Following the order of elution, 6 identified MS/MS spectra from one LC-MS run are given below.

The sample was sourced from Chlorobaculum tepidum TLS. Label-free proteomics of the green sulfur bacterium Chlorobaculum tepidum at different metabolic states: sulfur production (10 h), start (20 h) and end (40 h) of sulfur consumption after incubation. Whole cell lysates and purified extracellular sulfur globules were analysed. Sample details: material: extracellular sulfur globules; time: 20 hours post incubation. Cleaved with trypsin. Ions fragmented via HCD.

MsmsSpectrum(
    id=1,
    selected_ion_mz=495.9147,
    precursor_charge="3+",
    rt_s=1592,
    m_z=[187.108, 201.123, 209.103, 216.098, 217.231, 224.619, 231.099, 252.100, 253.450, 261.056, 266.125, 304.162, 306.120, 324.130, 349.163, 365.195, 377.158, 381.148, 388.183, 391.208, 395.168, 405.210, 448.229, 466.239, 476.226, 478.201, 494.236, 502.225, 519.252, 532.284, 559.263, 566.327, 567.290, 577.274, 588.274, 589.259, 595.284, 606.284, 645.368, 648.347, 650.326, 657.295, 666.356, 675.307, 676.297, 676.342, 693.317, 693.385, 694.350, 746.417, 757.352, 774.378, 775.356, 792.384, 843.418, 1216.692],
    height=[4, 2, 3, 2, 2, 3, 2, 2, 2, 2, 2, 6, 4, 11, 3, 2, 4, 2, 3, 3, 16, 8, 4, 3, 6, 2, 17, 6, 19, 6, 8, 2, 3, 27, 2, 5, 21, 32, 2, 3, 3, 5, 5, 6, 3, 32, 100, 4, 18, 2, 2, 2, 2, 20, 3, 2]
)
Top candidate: EGHAVTVVSSNTER
ID confidence: 99%
Matched peaks: int(VS) (187.108) | int(VT) (201.123) | int(HA) (209.103) | int(NT) (216.098) | int(TE) (231.099) | int(GHA) (266.125) | y2 (304.162) | b3-H2O (306.120) | b3 (324.130) | int(GHAV) (365.195) | b4-H2O (377.158) | y3-NH3 (388.183) | b4 (395.168) | y3 (405.210) | a5 (466.239) | b5-H2O (476.226) | b5 (494.236) | y4-NH3 (502.225) | y4 (519.252) | a6 (567.290) | b6-H2O (577.274) | y5-H2O (588.274) | y5-NH3 (589.259) | b6 (595.284) | y5 (606.284) | a7 (666.356) | y6-H2O (675.307) | b7-H2O (676.342) | y6 (693.317) | b7 (694.350) | y7-H2O (774.378) | y7-NH3 (775.356) | y7 (792.384)

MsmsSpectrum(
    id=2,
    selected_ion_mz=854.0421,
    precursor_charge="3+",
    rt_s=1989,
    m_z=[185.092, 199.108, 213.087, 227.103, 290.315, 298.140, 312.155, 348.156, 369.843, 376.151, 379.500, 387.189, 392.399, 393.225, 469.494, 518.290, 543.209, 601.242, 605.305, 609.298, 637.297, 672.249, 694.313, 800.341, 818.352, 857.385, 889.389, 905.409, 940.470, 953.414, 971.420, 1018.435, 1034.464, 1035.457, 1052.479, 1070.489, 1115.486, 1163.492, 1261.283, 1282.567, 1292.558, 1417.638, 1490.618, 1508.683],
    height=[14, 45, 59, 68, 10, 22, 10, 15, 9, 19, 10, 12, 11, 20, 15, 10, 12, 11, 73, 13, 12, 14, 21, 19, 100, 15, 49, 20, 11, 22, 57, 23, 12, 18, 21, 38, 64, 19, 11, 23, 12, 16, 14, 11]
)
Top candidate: ELQEHGYNVPDYPEAPSNDEEK
ID confidence: 90%
Matched peaks: int(PS) (185.092) | int(PE-CO) (199.108) | int(PD) (213.087) | int(PE) (227.103) | int(PEA) (298.140) | int(VPD) (312.155) | int(PDY) (376.151) | y3-H2O (387.189) | a5 (609.298) | b5 (637.297) | int(PSNDEE) (672.249) | b6 (694.313) | y7-H2O (800.341) | y7 (818.352) | b7 (857.385) | y8 (889.389) | b8-H2O (953.414) | b8 (971.420) | y9 (1018.435) | b9-H2O (1052.479) | b9 (1070.489) | y10 (1115.486) | b11 (1282.567) | y13 (1490.618)

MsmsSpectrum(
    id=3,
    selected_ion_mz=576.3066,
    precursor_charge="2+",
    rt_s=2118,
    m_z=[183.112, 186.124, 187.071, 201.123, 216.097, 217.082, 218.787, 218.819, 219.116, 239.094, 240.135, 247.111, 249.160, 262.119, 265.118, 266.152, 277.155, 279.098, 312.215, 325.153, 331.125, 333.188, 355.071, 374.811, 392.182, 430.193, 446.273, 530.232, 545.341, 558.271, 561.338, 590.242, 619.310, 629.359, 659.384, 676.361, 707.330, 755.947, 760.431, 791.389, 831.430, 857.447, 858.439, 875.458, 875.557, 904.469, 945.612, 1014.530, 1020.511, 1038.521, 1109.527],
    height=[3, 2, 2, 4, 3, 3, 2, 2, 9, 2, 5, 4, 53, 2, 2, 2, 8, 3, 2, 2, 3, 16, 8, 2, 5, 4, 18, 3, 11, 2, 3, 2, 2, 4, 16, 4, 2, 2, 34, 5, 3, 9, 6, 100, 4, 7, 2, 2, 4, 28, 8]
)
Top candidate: LYDTNVLGTR
ID confidence: 99%
Matched peaks: int(TN) (216.097) | int(DT) (217.082) | a2 (249.160) | b2 (277.155) | int(YD) (279.098) | int(DTN) (331.125) | y3 (333.188) | b3 (392.182) | int(DTNV) (430.193) | y4 (446.273) | y5 (545.341) | b5-NH3 (590.242) | y6 (659.384) | y7 (760.431) | y8-H2O (857.447) | b8-H2O (858.439) | y8 (875.458) | y9-H2O (1020.511) | y9 (1038.521)
Further peaks fit a co-eluting peptide: M[Oxidation]VLDDSLVSR [z=2] - b2 (247.111) | y5 (561.338) | y6 (676.361) | y7 (791.389) | y8 (904.469)

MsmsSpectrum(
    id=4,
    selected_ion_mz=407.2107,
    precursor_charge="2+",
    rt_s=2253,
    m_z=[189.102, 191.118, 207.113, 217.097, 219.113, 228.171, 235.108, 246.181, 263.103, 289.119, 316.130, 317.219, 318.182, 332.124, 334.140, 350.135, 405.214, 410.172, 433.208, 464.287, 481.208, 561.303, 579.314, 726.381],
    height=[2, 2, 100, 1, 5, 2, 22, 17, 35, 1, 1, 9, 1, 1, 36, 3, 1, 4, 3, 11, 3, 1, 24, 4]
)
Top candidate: SFDFAVK
ID confidence: 99%
Matched peaks: int(FA-CO) (191.118) | a2 (207.113) | b2-H2O (217.097) | int(FA) (219.113) | y2-H2O (228.171) | b2 (235.108) | y2 (246.181) | int(FD) (263.103) | y3 (317.219) | int(FAV) (318.182) | b3-H2O (332.124) | int(DFA) (334.140) | b3 (350.135) | int(FDF) (410.172) | int(DFAV) (433.208) | y4 (464.287) | int(FDFA) (481.208) | y5-H2O (561.303) | y5 (579.314) | y6 (726.381)

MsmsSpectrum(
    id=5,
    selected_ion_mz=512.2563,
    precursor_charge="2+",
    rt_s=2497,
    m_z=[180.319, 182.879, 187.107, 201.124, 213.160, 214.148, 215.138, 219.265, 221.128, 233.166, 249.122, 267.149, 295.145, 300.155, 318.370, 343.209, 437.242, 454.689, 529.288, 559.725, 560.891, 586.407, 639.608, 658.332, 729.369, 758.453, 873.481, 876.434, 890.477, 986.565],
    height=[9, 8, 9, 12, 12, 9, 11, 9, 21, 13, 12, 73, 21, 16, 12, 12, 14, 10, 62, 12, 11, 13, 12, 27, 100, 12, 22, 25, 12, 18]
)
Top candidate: FFAEWPAR
ID confidence: 99%
Matched peaks: a2 (267.149) | b2 (295.145) | y3 (343.209) | y4 (529.288) | y5 (658.332) | y6 (729.369) | y7 (876.434)

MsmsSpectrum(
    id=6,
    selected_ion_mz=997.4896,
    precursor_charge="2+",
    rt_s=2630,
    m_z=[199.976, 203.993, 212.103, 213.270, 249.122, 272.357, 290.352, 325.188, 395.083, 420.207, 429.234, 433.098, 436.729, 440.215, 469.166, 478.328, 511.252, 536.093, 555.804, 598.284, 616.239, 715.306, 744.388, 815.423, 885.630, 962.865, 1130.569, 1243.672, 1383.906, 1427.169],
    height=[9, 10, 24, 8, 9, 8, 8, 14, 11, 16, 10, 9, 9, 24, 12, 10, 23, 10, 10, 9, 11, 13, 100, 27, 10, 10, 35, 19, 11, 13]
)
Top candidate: DGSGSTFVISEVAPNIDASK
ID confidence: 90%
Matched peaks: int(PNI) (325.188) | y4 (420.207) | int(VISE) (429.234) | int(PNID) (440.215) | int(PNIDA) (511.252) | int(PNIDAS) (598.284) | y7 (744.388) | y8 (815.423) | y11 (1130.569) | y12 (1243.672)